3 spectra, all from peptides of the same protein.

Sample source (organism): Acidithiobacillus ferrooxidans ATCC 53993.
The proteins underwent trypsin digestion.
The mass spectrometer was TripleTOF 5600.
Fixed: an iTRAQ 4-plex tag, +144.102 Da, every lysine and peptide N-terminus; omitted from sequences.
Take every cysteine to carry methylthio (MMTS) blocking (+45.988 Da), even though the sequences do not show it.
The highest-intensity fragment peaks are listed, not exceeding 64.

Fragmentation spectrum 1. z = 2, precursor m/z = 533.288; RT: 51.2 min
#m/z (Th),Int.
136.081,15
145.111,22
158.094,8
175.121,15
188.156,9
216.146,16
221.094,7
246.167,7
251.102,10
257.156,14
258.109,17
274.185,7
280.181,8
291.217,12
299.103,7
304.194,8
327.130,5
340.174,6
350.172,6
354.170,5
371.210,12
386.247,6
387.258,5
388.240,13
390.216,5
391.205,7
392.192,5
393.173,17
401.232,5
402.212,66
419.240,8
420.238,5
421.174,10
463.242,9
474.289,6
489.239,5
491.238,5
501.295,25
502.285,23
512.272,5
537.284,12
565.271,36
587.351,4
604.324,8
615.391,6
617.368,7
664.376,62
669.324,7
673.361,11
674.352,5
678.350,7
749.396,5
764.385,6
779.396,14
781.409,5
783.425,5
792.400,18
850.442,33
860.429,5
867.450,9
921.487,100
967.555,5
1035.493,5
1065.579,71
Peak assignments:
ion	m/z
whole tag	145.111
y1-NH3	158.094
y1	175.121
b1	216.146
y2-NH3	257.156
y2	274.185
y3-NH3	371.210
b3	402.212
b4	565.271
y5	664.376
b5	678.350
y6	779.396
b6	792.400
y7	850.442
precursor	1065.579
Call: AADYINVR, 99%

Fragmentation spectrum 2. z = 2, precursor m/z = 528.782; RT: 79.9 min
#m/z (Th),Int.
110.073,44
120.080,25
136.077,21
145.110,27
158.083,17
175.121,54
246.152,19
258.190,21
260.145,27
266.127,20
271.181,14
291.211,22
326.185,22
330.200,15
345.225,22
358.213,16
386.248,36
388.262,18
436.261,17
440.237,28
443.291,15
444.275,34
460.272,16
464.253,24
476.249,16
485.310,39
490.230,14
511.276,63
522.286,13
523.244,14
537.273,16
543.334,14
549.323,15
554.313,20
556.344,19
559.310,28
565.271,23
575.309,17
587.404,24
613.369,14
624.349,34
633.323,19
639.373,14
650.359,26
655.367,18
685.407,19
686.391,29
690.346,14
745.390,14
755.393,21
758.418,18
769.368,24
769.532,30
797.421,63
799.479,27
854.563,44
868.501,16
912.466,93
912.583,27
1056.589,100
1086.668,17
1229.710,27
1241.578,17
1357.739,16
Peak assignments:
ion	m/z
imm F	120.080
whole tag	145.110
y1	175.121
y2-NH3	271.181
y3	345.225
y5	549.323
b4	565.271
y6-NH3	633.323
y6	650.359
b6	769.368
y7	797.421
Call: DFTGFGIR, 99%

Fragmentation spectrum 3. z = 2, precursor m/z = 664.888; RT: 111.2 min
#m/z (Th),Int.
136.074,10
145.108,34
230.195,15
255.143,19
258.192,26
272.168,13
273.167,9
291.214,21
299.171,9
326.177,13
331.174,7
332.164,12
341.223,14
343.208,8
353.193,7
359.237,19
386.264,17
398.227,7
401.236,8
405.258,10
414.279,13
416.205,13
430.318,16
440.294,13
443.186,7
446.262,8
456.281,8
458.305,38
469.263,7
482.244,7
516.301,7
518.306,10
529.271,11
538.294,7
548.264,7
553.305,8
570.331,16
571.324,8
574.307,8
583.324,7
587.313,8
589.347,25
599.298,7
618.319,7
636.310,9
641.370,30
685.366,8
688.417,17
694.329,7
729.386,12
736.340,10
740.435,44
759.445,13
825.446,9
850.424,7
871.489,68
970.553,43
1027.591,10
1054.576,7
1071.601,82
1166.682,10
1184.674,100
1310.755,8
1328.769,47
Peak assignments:
ion	m/z
whole tag	145.108
a1	230.195
y2-NH3	255.143
b1	258.192
y2	272.168
int. ANL	299.171
y3-NH3	326.177
int. TVM	332.164
b2-H2O	341.223
y3	343.208
b2	359.237
a3	430.318
b3-H2O	440.294
y4	456.281
b3	458.305
y5-NH3	553.305
y5	570.331
b4	589.347
y6	641.370
b5	688.417
y7	740.435
b6	759.445
y8	871.489
y9	970.553
y10-NH3	1054.576
y10	1071.601
precursor	1328.769
Call: LTVMVANLAPR, 99%

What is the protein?
Methionine--tRNA ligase (metG, B5ENA8).

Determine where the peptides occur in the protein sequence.
DFTGFGIR (81-88), AADYINVR (113-120), LTVMVANLAPR (631-641).

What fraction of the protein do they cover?
A total of 27 of 678 residues (4%).